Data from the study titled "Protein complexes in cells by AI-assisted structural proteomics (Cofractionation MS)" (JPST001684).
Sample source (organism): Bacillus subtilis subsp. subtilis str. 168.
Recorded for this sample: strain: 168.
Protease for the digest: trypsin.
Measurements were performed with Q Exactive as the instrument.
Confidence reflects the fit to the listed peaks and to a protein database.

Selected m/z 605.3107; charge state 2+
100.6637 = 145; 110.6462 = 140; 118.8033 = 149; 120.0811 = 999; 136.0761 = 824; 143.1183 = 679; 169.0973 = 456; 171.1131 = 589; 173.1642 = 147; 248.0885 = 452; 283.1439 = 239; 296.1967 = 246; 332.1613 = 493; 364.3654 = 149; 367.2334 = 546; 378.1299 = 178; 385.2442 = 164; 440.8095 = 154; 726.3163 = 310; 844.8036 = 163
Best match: AVITVPAYFND, probability 85%
PTMs: none
Chemical formula: C57H84N12O17
Error: -0.7 ppm
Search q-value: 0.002
From protein: Chaperone protein DnaK (dnaK, P17820)
Position in protein: 112-122
Peak identities: 120.0811: imm. F | 136.0761: imm. Y | 143.1183: a2 | 169.0973: internal PA | 171.1131: b2 | 248.0885: y2 | 332.1613: internal PAY | 367.2334: b4-H2O | 378.1299: y3-NH3 | 385.2442: b4 | 726.3163: y6